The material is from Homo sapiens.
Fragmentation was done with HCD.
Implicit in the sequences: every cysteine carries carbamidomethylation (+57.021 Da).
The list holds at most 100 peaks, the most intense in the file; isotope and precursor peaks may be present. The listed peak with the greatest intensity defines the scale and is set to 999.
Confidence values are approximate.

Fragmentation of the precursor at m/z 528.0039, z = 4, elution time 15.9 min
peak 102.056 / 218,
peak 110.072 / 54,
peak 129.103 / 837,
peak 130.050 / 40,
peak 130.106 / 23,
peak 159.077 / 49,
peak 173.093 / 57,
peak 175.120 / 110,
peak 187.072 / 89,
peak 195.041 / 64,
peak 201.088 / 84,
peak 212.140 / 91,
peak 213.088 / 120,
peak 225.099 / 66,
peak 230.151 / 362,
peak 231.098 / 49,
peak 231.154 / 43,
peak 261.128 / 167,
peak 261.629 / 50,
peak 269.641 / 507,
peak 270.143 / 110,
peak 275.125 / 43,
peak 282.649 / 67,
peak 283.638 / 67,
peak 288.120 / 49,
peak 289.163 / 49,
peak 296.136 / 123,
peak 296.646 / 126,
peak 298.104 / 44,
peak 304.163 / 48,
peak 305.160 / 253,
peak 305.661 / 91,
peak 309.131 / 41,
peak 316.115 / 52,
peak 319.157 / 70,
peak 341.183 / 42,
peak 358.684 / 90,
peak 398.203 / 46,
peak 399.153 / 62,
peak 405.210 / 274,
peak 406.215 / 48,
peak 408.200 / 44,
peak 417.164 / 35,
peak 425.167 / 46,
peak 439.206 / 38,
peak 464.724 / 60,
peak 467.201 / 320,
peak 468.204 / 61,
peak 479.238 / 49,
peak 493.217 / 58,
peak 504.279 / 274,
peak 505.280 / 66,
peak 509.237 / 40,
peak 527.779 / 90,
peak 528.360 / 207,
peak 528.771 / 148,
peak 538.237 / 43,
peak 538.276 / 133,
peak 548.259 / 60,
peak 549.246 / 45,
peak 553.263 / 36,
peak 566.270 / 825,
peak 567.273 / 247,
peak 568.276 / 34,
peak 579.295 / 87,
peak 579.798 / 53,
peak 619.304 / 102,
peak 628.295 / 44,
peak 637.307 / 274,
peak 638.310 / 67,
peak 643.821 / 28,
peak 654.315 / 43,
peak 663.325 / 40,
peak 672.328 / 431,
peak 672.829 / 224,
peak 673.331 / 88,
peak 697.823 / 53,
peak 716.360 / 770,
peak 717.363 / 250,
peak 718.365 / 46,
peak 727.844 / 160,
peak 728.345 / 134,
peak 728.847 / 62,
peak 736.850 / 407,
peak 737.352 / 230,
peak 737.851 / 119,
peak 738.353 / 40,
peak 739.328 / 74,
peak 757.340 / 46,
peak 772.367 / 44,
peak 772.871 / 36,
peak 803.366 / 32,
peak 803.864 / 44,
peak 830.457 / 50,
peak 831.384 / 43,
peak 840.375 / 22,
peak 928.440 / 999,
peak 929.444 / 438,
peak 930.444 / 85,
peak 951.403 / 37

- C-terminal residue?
  It is arginine (R).

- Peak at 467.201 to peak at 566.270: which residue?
  Between the peaks lies a gap of 99.069, matching valine (V), for which the residue mass is 99.068.

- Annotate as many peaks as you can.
  928.440 = y8 | 566.270 = b6 | 716.360 = y6 | 929.444 = y8 iso1 | 672.328 = y12^2 | 736.850 = y13^2 | 230.151 = int. TK | 467.201 = b5 | 504.279 = y4 | 637.307 = b7 | 405.210 = y3 | 717.363 = y6 iso1 | 567.273 = b6 iso1 | 737.352 = y13^2 iso1 | 672.829 = y12^2 iso1 | 102.056 = Imm-E | 727.844 = y13-H2O^2 | 728.345 = y13-H2O^2 iso1 | 538.276 = a6 | 296.136 = b3 | 213.088 = int. PD | 737.851 = y13^2 iso2 | 175.120 = y1 | 619.304 = y5 | 212.140 = int. TK-H2O | 358.684 = y6^2 | 187.072 = int. EG | 673.331 = y12^2 iso2 | 579.295 = y10^2 | 930.444 = y8 iso2 | 201.088 = int. AE | 319.157 = b7^2 | 283.638 = b6^2 | 638.310 = b7 iso1 | 505.280 = y4 iso1 | 225.099 = b5-H2O^2 | 728.847 = y13-H2O^2 iso2 | 468.204 = b5 iso1 | 548.259 = b6-H2O | 464.724 = y8^2 | 173.093 = int. AE-CO | 110.072 = Imm-H | 579.798 = y10^2 iso1 | 316.115 = int. EGE | 159.077 = b2 | 288.120 = int. GET | 231.098 = int. ET | 304.163 = y2 | 406.215 = y3 iso1 | 425.167 = int. PDPD | 718.365 = y6 iso2 | 549.246 = b6-NH3 | 298.104 = int. EGE-H2O | 772.367 = y14^2 | 803.864 = b16^2 iso1 | 408.200 = int. HGNV | 231.154 = int. TK iso1 | 831.384 = y7 | 275.125 = b6-NH3^2 | 341.183 = int. KPD | 309.131 = int. HGN | 663.325 = y12-H2O^2 | 738.353 = y13^2 iso3 | 439.206 = a5 | 772.871 = y14^2 iso1 | 417.164 = int. EGET | 568.276 = b6 iso2 | 803.366 = b16^2 | 643.821 = y11^2

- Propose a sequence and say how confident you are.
  SAHGNVAEGETKPDPDVTER, 0.99